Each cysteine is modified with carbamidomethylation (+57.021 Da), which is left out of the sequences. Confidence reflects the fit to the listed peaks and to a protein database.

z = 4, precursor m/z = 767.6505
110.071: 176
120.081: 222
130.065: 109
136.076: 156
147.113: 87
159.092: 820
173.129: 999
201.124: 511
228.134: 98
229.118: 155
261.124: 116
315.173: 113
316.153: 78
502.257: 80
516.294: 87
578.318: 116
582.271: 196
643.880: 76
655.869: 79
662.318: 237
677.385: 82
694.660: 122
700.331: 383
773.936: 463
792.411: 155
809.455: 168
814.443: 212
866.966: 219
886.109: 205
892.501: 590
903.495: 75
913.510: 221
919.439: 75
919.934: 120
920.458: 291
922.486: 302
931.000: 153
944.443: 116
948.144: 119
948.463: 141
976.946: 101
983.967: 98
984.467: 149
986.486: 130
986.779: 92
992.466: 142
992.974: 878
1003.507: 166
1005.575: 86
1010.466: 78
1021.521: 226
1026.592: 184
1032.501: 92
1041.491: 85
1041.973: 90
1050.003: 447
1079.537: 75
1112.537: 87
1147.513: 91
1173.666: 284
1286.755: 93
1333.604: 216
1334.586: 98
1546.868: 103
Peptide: IAMHEPLQTWQDAPYIFIVHVGISSSK, probability 99%
Modifications: none | Elemental formula: C142H215N35O39S | Share of listed intensity explained: 52% | Bonds covered: 15 of 26 | Taxon: Mus musculus | Measured neutral mass: 3066.573 Da
What each peak is:
147.113  y1
578.318  y6
677.385  y7
814.443  y8
913.510  y9
1026.592  y10
1173.666  y11
1286.755  y12
643.880  y12++
1546.868  y14
773.936  y14++
516.294  y14+++
809.455  y15++
866.966  y16++
931.000  y17++
582.271  b5
792.411  b7
1021.521  b9
922.486  y17-NH3++
1003.507  b9-H2O
502.257  b9-H2O++
173.129  internal IS-CO
201.124  internal IS
261.124  internal PY
110.071  immonium H
120.081  immonium F
136.076  immonium Y
159.092  immonium W

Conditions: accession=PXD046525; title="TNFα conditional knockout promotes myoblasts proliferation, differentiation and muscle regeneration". The sample was obtained from Mus musculus. Sample conditions: material: primary myoblasts; genotype: floxed control (Tnf flox); time: 2 days differentiation; extract: cytoplasmic protein fraction. The digest was prepared with trypsin. The measurements used Orbitrap Exploris 480 as the mass spectrometer and HCD for fragmentation.